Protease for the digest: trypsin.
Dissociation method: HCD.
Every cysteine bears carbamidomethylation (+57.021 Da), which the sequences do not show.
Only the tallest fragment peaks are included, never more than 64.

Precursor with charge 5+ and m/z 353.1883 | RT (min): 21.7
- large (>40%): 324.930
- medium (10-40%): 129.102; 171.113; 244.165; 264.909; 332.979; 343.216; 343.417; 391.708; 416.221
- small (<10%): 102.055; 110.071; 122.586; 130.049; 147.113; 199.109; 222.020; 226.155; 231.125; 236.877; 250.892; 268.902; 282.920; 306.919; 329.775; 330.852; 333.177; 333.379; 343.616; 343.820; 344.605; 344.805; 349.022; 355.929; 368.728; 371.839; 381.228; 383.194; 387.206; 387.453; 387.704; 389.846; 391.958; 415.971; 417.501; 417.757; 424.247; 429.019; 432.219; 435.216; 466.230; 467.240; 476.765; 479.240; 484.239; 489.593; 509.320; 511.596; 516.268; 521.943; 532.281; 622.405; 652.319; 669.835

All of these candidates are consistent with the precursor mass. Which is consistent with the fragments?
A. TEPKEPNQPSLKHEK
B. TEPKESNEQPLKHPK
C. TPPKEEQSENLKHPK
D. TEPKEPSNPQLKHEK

C fits best. Matched b and y ions: 1 for A, 6 for B, 12 for C and 1 for D.

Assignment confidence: almost certain, 99%
Fragment assignments:
ion	m/z
Imm-E	102.055
Imm-H	110.071
y2 2+	122.586
y1-H2O	129.102
y1	147.113
a2	171.113
b2	199.109
y2-H2O	226.155
y2	244.165
y14 5+	332.979
y14 5+ iso1	333.177
y14 5+ iso2	333.379
y6 2+	368.728
y3	381.228
y7-H2O 2+	424.247
y8 2+	476.765
int. PKEE	484.239
y12 3+	489.593
y4	509.320
y13 3+	521.943
y9-NH3 2+	532.281
y5	622.405
y11 2+	669.835